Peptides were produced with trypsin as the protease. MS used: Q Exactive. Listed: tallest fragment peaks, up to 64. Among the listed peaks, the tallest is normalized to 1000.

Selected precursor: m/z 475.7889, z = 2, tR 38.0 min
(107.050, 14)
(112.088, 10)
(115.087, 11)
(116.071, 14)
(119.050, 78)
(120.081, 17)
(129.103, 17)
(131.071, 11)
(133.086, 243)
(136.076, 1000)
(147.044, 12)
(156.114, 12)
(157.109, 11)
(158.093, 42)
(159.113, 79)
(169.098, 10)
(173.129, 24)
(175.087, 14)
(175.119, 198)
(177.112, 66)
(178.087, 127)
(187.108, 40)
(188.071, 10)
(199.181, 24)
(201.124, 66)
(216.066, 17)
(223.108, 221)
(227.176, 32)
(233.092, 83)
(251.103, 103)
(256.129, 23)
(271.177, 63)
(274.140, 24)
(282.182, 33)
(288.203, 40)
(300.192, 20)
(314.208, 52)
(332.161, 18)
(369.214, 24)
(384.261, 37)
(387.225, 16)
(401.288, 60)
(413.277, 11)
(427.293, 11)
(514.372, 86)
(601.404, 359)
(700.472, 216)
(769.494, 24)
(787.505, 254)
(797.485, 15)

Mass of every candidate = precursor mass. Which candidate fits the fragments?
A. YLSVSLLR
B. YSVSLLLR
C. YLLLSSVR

YSVSLLLR, candidate B.

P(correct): 99%
What each peak is:
imm. R-NH3 112.088
imm. Y 136.076
y1-H2O 157.109
y1-NH3 158.093
internal SV-CO 159.113
internal SV-H2O 169.098
internal SL-CO 173.129
y1 175.119
internal SV 187.108
internal LL-CO 199.181
internal SL 201.124
a2 223.108
internal LL 227.176
b2-H2O 233.092
b2 251.103
internal SVS-H2O 256.129
y2-NH3 271.177
internal SVS 274.140
internal VSL-H2O 282.182
y2 288.203
internal VSL 300.192
internal SLL 314.208
b3-H2O 332.161
y3-NH3 384.261
internal SVSL 387.225
y3 401.288
internal VSLL 413.277
internal SLLL 427.293
y4 514.372
y5 601.404
y6 700.472
y7-H2O 769.494
y7 787.505